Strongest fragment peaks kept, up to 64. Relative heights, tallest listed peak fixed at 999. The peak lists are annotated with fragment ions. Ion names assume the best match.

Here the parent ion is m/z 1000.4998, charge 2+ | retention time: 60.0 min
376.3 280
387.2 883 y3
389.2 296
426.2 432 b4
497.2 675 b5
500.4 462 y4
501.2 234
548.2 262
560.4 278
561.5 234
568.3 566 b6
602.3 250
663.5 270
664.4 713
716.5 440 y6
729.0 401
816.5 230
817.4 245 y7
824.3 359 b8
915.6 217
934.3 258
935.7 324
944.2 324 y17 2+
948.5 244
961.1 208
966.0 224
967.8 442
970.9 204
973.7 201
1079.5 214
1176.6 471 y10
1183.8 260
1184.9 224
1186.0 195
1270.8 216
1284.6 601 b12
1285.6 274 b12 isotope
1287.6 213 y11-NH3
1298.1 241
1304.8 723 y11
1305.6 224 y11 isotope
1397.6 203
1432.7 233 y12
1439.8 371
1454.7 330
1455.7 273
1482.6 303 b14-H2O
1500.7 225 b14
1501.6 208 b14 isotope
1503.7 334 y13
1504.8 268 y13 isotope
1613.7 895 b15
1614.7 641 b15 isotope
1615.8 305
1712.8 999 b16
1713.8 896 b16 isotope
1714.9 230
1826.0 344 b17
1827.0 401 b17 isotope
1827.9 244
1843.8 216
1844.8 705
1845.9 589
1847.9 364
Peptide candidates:
#1 [Acetyl]-AAQLAAQQDDETSEIVLR - firm, 99%
Modifications: acetylation on the N-terminus; Theoretical neutral mass: 1998.9858 Da; Bonds covered: 12 of 17; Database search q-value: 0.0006; From protein: CYTH domain-containing protein (PECAL_1P14210, A0A8J2WS22); Location: 2-19; Taxon: Pelagomonas calceolata; Measured neutral mass: 1998.985 Da

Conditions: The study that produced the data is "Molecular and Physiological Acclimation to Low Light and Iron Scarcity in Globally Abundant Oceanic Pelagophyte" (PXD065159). The sample comes from Pelagomonas calceolata. Recorded for this sample: strain: CCMP1756; material: cells; medium: Aquil synthetic seawater; mixed conditions: iron replete, deplete and resupply at high and low light, day and night, plus pooled reference; fraction: 4. The digestion used trypsin. Acquisition: CID on LTQ Orbitrap Velos. Expect fragment mass errors of up to 0.5 m/z.